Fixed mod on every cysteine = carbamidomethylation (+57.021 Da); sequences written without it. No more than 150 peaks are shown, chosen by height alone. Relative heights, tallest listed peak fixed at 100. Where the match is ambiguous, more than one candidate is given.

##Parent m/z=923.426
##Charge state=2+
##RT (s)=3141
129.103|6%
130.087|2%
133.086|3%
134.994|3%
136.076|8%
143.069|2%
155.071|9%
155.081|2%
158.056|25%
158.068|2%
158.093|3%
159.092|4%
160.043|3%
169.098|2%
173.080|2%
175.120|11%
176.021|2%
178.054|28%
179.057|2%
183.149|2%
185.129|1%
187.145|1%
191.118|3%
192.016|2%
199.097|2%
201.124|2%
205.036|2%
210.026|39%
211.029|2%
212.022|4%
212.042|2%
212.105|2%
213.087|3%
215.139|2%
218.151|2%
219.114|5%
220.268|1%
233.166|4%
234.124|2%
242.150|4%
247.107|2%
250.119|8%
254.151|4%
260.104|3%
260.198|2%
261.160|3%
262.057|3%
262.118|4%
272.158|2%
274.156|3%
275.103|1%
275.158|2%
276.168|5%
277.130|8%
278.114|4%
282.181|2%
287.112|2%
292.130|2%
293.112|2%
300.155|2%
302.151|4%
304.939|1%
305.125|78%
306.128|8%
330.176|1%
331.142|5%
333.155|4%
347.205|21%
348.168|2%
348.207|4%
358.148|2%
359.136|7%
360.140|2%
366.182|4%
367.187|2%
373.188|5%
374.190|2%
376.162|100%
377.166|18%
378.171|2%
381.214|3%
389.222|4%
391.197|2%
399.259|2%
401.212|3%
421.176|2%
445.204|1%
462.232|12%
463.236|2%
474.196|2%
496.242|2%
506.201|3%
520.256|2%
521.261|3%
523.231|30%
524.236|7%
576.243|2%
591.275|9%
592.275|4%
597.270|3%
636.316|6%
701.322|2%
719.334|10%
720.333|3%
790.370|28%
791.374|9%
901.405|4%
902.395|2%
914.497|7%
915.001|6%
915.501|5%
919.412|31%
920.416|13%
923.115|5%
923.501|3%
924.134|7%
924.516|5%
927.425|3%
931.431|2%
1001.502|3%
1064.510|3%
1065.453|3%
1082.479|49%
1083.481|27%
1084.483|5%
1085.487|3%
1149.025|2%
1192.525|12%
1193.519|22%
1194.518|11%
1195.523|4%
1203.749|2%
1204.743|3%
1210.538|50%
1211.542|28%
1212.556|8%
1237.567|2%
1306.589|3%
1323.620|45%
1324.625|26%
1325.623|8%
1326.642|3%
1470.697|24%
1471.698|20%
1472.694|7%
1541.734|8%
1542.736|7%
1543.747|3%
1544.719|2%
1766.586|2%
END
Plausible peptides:
* [Carbamyl]-NFAFIQYEAQEDATR	0.90
Mods: carbamylation on the N-terminus | Calculated mass: 1844.8329 Da | Matched intensity: 75% | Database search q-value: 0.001 | Neutral mass: 1844.837 Da
Assigned peaks: 175.12 = y1, 276.17 = y2, 347.21 = y3, 462.23 = y4, 591.28 = y5, 719.33 = y6, 790.37 = y7, 919.41 = y8, 1082.48 = y9, 1210.54 = y10, 1323.62 = y11, 1470.70 = y12, 1541.73 = y13, 158.06 = b1, 305.13 = b2, 376.16 = b3, 523.23 = b4, 636.32 = b5, 158.09 = y1-NH3, 330.18 = y3-NH3, 445.20 = y4-NH3, 701.32 = y6-H2O, 901.41 = y8-H2O, 902.40 = y8-NH3, 1065.45 = y9-NH3, 1192.53 = y10-H2O, 1193.52 = y10-NH3, 1306.59 = y11-NH3, 287.11 = b2-H2O, 359.14 = b3-NH3, 506.20 = b4-NH3, 1237.57 = b10-H2O, 277.13 = a2, 348.17 = a3, 191.12 = int FA-CO, 219.11 = int FA, 233.17 = int FI-CO, 242.15 = int IQ, 261.16 = int FI, 275.10 = int YE-H2O, 292.13 = int QY, 293.11 = int YE, 366.18 = int FAF, 389.22 = int FIQ, 421.18 = int QYE, 136.08 = immonium Y, 306.13 = b2 isotope, 348.21 = y3 isotope, 360.14 = b3-NH3 isotope, 377.17 = b3 isotope, 378.17 = b3 2nd isotope, 463.24 = y4 isotope, 524.24 = b4 isotope, 592.28 = y5 isotope, 720.33 = y6 isotope, 791.37 = y7 isotope, 920.42 = y8 isotope, 1083.48 = y9 isotope, 1084.48 = y9 2nd isotope, 1085.49 = y9 3rd isotope, 1194.52 = y10-NH3 isotope, 1195.52 = y10-NH3 2nd isotope, 1211.54 = y10 isotope, 1324.63 = y11 isotope, 1325.62 = y11 2nd isotope, 1471.70 = y12 isotope, 1472.69 = y12 2nd isotope, 1542.74 = y13 isotope, 1543.75 = y13 2nd isotope

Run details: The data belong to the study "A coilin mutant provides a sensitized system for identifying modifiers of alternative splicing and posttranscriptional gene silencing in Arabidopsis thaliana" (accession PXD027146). The sample was obtained from Arabidopsis thaliana. Conditions of this sample: strain: Col-0; material: seedlings; time: 2 weeks old. The proteins had been digested by trypsin. Instrument: Q Exactive; fragmentation: HCD.